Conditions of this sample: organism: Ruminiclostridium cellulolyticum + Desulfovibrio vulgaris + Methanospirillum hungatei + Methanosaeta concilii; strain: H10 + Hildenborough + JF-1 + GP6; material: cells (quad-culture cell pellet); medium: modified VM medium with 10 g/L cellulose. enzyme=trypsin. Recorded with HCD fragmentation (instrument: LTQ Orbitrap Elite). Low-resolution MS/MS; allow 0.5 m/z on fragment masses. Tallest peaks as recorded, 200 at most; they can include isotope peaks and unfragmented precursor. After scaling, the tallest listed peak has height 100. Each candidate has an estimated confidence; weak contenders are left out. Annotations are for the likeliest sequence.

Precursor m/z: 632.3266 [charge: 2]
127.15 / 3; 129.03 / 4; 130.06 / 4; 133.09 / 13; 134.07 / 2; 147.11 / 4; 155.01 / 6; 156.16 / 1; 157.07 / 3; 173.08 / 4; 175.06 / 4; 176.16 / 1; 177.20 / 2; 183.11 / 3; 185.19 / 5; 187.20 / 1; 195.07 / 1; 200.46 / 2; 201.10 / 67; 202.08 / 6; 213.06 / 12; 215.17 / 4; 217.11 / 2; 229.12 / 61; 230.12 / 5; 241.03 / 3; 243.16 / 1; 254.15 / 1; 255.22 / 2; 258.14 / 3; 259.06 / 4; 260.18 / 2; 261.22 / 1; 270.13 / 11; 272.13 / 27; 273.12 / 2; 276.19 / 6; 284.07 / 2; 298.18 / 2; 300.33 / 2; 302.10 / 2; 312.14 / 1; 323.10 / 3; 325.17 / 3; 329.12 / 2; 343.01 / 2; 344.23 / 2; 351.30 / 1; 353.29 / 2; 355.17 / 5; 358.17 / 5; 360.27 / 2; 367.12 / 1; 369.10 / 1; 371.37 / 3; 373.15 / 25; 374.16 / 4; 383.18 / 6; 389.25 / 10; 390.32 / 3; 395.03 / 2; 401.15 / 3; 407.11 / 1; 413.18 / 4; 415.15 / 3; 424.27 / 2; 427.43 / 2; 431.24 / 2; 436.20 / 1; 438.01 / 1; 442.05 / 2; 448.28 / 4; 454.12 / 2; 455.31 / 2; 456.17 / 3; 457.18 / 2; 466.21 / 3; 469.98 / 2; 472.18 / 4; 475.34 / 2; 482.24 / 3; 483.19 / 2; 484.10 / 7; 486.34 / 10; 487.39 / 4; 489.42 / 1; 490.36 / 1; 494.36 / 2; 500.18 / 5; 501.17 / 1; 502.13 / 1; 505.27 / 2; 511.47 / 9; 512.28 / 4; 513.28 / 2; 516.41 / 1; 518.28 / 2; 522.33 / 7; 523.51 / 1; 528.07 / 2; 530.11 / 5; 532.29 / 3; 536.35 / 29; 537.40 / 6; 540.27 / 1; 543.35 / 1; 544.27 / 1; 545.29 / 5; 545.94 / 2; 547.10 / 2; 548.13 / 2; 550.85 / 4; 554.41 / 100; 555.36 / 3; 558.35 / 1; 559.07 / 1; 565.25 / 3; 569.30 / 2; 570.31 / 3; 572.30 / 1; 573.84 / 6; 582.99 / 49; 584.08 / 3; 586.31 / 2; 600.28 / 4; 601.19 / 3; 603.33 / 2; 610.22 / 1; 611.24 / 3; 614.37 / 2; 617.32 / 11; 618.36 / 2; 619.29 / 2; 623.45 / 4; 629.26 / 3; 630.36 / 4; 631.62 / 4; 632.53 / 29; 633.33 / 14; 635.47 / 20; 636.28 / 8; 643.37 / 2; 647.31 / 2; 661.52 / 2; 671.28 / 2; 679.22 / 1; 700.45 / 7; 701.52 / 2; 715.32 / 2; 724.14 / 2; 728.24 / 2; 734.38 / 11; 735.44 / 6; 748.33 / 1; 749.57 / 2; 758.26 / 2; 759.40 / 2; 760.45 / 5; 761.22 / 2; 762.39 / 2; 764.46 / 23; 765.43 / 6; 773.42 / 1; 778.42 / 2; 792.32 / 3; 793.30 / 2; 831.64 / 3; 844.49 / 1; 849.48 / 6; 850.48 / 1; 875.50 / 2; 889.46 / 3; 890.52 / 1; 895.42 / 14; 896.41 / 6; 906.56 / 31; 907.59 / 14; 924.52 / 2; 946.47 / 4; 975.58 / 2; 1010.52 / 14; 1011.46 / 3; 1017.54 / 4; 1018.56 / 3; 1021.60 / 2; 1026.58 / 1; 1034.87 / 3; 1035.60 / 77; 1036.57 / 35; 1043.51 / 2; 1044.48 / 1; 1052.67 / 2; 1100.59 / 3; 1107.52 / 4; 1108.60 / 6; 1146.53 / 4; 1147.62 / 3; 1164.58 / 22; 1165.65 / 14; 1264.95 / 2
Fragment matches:
y1 +K 147.11
y2 +E 276.19
y3 +L 389.25
y4 +F 536.35
y5 +V 635.47
y6 +V 734.38
y7 +D 849.48
y8 +G 906.56
y9 +E 1035.60
y10 +Q[Deamidated] 1164.58
y10 2+ 582.99
b2 +VQ[Deamidated] 229.12
b3 +E 358.17
b4 +G 415.15
b6 +DV 629.26
b8 +VF 875.50
y2-H2O 258.14
y5-H2O 617.32
y8-NH3 889.46
y9-H2O 1017.54
b10-NH3 1100.59
a2 201.10
y3 M+1 390.32
y4 M+1 537.40
y5 M+1 636.28
y6 M+1 735.44
y7 M+1 850.48
y8-NH3 M+1 890.52
y8 M+1 907.59
y9 M+1 1036.57
y10 M+1 1165.65
Assignment: VQ[Deamidated]EGDVVFLEK
Estimated probability: 99%
Mods: deamidation on Q2
Theoretical neutral mass: 1262.6394 Da
Explained intensity: 42%
Species: Ruminiclostridium cellulolyticum